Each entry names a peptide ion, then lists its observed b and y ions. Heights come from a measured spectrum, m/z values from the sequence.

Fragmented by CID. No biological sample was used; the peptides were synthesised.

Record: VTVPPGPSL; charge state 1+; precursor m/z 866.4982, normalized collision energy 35
• 300.19 / 0.01 = b3
• 316.19 / 0.48 = y3
• 373.21 / 0.48 = y4
• 397.24 / 0.24 = b4
• 470.26 / 3.14 = y5
• 494.30 / 0.10 = b5
• 551.32 / 1.68 = b6
• 567.31 / 100.00 = y6
• 648.37 / 0.23 = b7
• 666.38 / 5.56 = y7
• 735.40 / 1.56 = b8
• 767.43 / 0.15 = y8

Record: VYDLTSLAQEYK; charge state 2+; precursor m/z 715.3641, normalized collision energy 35
• 263.14 / 12.29 = b2
• 310.18 / 14.86 = y2
• 376.20 / 0.18 = y6 2+
• 378.17 / 46.44 = b3
• 419.72 / 0.15 = y7 2+
• 439.22 / 19.15 = y3
• 470.24 / 0.83 = y8 2+
• 491.25 / 16.83 = b4
• 526.78 / 0.50 = y9 2+
• 567.28 / 50.98 = y4
• 584.30 / 2.14 = y10 2+
• 592.30 / 24.00 = b5
• 638.31 / 89.79 = y5
• 665.83 / 8.31 = y11 2+
• 679.33 / 10.25 = b6
• 751.40 / 34.96 = y6
• 792.41 / 24.55 = b7
• 838.43 / 100.00 = y7
• 863.45 / 20.25 = b8
• 939.48 / 96.53 = y8
• 991.51 / 15.06 = b9
• 1052.56 / 24.90 = y9
• 1120.55 / 12.79 = b10
• 1167.59 / 61.28 = y10
• 1283.62 / 15.56 = b11
• 1330.65 / 1.86 = y11

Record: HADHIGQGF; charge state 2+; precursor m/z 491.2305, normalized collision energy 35
• 166.09 / 7.20 = y1
• 209.10 / 10.55 = b2
• 223.11 / 6.24 = y2
• 231.10 / 1.38 = b4 2+
• 287.64 / 4.70 = b5 2+
• 316.15 / 7.93 = b6 2+
• 351.17 / 4.89 = y3
• 380.18 / 100.00 = b7 2+
• 387.18 / 1.03 = y7 2+
• 408.69 / 86.52 = b8 2+
• 422.70 / 0.27 = y8 2+
• 461.19 / 29.57 = b4
• 521.27 / 13.22 = y5
• 574.27 / 44.92 = b5
• 631.29 / 19.68 = b6
• 658.33 / 4.17 = y6
• 759.35 / 8.69 = b7
• 773.36 / 13.45 = y7
• 816.37 / 2.95 = b8
• 844.39 / 12.87 = y8

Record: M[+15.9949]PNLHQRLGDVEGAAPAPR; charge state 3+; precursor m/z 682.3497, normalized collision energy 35
• 220.63 / 1.06 = y4 2+
• 245.10 / 3.06 = b2
• 256.15 / 0.91 = y5 2+
• 272.17 / 4.24 = y2
• 305.14 / 0.39 = b5 2+
• 320.18 / 0.09 = y7 2+
• 343.21 / 1.47 = y3
• 359.14 / 2.31 = b3
• 369.17 / 1.18 = b6 2+
• 384.70 / 1.12 = y8 2+
• 434.24 / 2.77 = y9 2+
• 440.26 / 39.87 = y4
• 447.22 / 6.56 = b7 2+
• 472.22 / 7.89 = b4
• 503.77 / 9.56 = b8 2+
• 511.30 / 19.71 = y5
• 520.26 / 4.53 = y11 2+
• 532.28 / 9.27 = b9 2+
• 576.80 / 5.01 = y12 2+
• 582.34 / 13.06 = y6
• 589.79 / 76.61 = b10 2+
• 609.28 / 12.89 = b5
• 639.32 / 100.00 = b11 2+
• 639.36 / 100.00 = y7
• 654.85 / 37.43 = y13 2+
• 703.85 / 47.39 = b12 2+
• 718.88 / 35.84 = y14 2+
• 732.36 / 14.49 = b13 2+
• 737.34 / 8.80 = b6
• 768.40 / 74.95 = y8
• 787.41 / 69.48 = y15 2+
• 803.39 / 48.73 = b15 2+
• 843.96 / 68.36 = y16 2+
• 851.92 / 3.93 = b16 2+
• 867.47 / 46.34 = y9
• 887.44 / 4.72 = b17 2+
• 893.44 / 6.26 = b7
• 900.98 / 28.49 = y17 2+
• 935.97 / 5.19 = b18 2+
• 949.50 / 17.24 = y18 2+
• 982.50 / 4.55 = y10
• 1006.53 / 1.32 = b8
• 1039.52 / 7.35 = y11
• 1063.55 / 1.53 = b9
• 1152.60 / 2.79 = y12
• 1178.57 / 2.11 = b10
• 1277.64 / 1.01 = b11
• 1308.70 / 0.12 = y13
• 1406.68 / 0.15 = b12
• 1534.74 / 0.29 = b14
• 1605.78 / 0.35 = b15

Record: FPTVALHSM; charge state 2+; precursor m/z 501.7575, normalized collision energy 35
• 150.06 / 1.43 = y1
• 237.09 / 10.46 = y2
• 244.12 / 0.83 = y4 2+
• 245.13 / 24.79 = b2
• 329.17 / 4.85 = y6 2+
• 346.18 / 6.38 = b3
• 374.15 / 11.98 = y3
• 379.70 / 4.96 = y7 2+
• 383.72 / 11.81 = b7 2+
• 427.23 / 30.52 = b8 2+
• 428.22 / 100.00 = y8 2+
• 445.24 / 80.22 = b4
• 487.23 / 10.93 = y4
• 516.28 / 2.92 = b5
• 558.27 / 48.61 = y5
• 629.37 / 5.73 = b6
• 657.34 / 21.35 = y6
• 758.39 / 51.07 = y7
• 766.42 / 17.27 = b7
• 853.46 / 3.17 = b8
• 855.44 / 7.41 = y8

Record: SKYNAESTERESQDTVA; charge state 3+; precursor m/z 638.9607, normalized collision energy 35
• 189.12 / 1.31 = y2
• 190.10 / 0.11 = b3 2+
• 216.13 / 0.47 = b2
• 290.17 / 0.54 = y3
• 347.16 / 0.14 = b6 2+
• 379.20 / 0.11 = b3
• 390.68 / 0.21 = b7 2+
• 405.20 / 1.69 = y4
• 441.20 / 0.04 = b8 2+
• 453.22 / 1.38 = y8 2+
• 493.24 / 0.43 = b4
• 505.72 / 0.89 = b9 2+
• 517.74 / 0.26 = y9 2+
• 533.26 / 0.87 = y5
• 564.28 / 4.09 = b5
• 568.26 / 2.10 = y10 2+
• 583.78 / 3.40 = b10 2+
• 620.29 / 1.74 = y6
• 648.30 / 2.09 = b11 2+
• 676.30 / 0.29 = y12 2+
• 691.81 / 4.47 = b12 2+
• 693.32 / 1.80 = b6
• 711.82 / 0.28 = y13 2+
• 749.33 / 0.75 = y7
• 755.84 / 22.34 = b13 2+
• 768.84 / 0.09 = y14 2+
• 780.35 / 0.37 = b7
• 813.36 / 12.48 = b14 2+
• 850.37 / 1.25 = y15 2+
• 863.88 / 100.00 = b15 2+
• 881.40 / 0.13 = b8
• 905.43 / 1.96 = y8
• 913.41 / 28.51 = b16 2+
• 1010.44 / 0.08 = b9
• 1034.47 / 0.10 = y9
• 1135.52 / 0.03 = y10
• 1295.59 / 0.02 = b11
• 1536.68 / 0.01 = y14

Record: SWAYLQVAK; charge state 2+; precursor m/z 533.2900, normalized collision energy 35
• 218.15 / 2.29 = y2
• 274.12 / 44.38 = b2
• 317.22 / 3.54 = y3
• 345.16 / 12.20 = b3
• 361.22 / 0.14 = y6 2+
• 396.73 / 0.66 = y7 2+
• 445.28 / 8.30 = y4
• 489.77 / 3.95 = y8 2+
• 508.22 / 6.30 = b4
• 558.36 / 13.84 = y5
• 621.30 / 4.15 = b5
• 721.42 / 29.69 = y6
• 749.36 / 1.78 = b6
• 792.46 / 100.00 = y7
• 848.43 / 3.03 = b7
• 919.47 / 5.02 = b8
• 978.54 / 0.18 = y8